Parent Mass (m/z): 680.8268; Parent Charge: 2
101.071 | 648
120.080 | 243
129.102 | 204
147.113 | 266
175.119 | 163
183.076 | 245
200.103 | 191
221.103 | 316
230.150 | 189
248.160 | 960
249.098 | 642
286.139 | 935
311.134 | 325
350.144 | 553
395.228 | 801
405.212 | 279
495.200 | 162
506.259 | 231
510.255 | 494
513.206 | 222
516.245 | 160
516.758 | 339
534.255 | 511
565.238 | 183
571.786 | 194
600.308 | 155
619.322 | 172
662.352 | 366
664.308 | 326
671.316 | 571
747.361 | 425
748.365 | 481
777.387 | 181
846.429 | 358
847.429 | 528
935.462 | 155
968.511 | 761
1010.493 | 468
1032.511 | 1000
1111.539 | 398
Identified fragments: {"175.119": "y1+", "565.238": "y4+", "664.308": "y5+", "777.387": "y6+", "935.462": "y8+", "1032.511": "y9+", "516.758": "y9++", "600.308": "y5-CH4SO+", "968.511": "y9-CH4SO+", "571.786": "y10-H2O++", "183.076": "b2-H2O+", "311.134": "b3-H2O+", "101.071": "Q immonium"}
Sequences that fit:
  EAQPSAIVNEM[+15.9949]R: 99%
Modified residues: oxidation on M11
Formula: C55H93N17O21S
Precursor error: -4.6 ppm
Matched intensity: 30%
Backbone bonds with an ion: 6 of 11
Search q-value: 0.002

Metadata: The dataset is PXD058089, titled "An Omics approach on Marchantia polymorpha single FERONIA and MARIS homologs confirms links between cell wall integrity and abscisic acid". Organism: Marchantia polymorpha. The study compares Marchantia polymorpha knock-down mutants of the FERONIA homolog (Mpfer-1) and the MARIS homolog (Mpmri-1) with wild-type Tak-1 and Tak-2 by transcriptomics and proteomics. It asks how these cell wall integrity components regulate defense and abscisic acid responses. The sample: run type: fraction series; material: thallus with rhizoids; pooled conditions: Tak-1, Tak-2, Mpfer-1, Mpmri-1; extract: strong cation exchange fractionation; fraction: SCX fraction 5. Digestion was done with trypsin. The spectra come from Q Exactive Plus, and fragmentation was by HCD.